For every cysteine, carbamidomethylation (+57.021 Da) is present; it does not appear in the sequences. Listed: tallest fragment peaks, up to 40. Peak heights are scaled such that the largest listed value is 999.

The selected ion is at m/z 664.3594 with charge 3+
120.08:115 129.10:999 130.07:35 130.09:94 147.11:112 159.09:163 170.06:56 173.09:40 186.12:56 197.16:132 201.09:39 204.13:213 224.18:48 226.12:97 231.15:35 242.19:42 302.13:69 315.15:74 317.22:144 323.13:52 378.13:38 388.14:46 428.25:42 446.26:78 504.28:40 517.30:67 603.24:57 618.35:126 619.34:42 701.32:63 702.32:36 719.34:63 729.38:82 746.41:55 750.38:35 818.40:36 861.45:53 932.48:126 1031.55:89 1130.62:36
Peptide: KIFDDNKVVWQTAELGK - very high
Modifications: none; Formula: C91H143N23O27; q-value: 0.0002; Protein match: M18 family aminopeptidase (TDE_2589, Q73K28); Residues: 398-414; Residues whose order the peaks leave open: K1-I2, F3-D4, D5-K7
Identified fragments: {"y_1": 147.11, "y_2": 204.13, "y_3": 317.22, "y_4": 446.26, "y_5": 517.30, "y_6": 618.35, "y_7": 746.41, "y_8": 932.48, "y_9": 1031.55, "y_10": 1130.62, "b_2": 242.19, "b_4": 504.28, "b_7": 861.45, "y_1-H2O": 129.10, "y_1-NH3": 130.09, "y_4-H2O": 428.25, "y_7-NH3": 729.38, "b_2-H2O": 224.18, "b_3-H2O++": 186.12, "internal-TA": 173.09, "internal-AE": 201.09, "internal-TAE": 302.13, "internal-WQ": 315.15, "internal-FDD": 378.13, "imm F": 120.08, "imm W": 159.09}

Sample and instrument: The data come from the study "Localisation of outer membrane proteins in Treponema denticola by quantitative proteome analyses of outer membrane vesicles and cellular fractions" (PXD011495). The sample was taken from Treponema denticola ATCC 35405. Conditions of this sample: strain: ATCC 35405. Peptides were generated by digestion with trypsin. Data were collected on Q Exactive.